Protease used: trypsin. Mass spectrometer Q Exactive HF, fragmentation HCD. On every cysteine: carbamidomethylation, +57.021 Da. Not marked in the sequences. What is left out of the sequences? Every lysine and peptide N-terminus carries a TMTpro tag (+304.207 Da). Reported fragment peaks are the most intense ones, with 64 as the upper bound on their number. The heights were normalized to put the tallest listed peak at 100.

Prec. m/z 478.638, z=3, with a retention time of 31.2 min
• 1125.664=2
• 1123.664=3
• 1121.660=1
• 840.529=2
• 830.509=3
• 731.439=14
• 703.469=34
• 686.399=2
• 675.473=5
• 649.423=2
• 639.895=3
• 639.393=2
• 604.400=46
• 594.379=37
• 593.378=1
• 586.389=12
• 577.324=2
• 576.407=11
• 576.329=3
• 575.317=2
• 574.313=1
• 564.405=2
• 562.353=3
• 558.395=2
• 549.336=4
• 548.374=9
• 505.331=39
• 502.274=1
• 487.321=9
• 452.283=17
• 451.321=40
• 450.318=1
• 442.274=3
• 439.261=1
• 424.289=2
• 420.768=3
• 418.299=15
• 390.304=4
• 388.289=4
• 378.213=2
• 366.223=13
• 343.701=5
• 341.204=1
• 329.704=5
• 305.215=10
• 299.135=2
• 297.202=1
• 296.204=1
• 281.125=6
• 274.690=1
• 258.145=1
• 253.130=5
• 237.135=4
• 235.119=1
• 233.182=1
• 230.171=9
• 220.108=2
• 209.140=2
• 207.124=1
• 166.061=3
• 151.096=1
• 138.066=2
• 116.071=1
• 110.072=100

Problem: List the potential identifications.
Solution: LSVVHE(me)K
Confidence in the match: 90%

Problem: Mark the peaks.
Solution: 110.07 imm(H), 209.14 int. VH-CO, 237.14 int. VH, 253.13 int. HE(me)-CO, 281.13 int. HE(me), 305.22 tag ion, 366.22 y_3++, 390.30 a_1, 418.30 b_1, 420.77 b_5++, 451.32 y_1, 487.32 b_2-H2O, 505.33 b_2, 576.41 a_3, 586.39 b_3-H2O, 594.38 y_2, 604.40 b_3, 675.47 a_4, 703.47 b_4, 731.44 y_3, 830.51 y_4, 840.53 b_5

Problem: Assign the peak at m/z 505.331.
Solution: m/z 505.331 is labelled b_2, which refers to the first 2 residues (LS), charge 1+.

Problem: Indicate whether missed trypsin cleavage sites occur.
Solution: None were missed.

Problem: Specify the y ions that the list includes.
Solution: y1, y2, y3 and y4.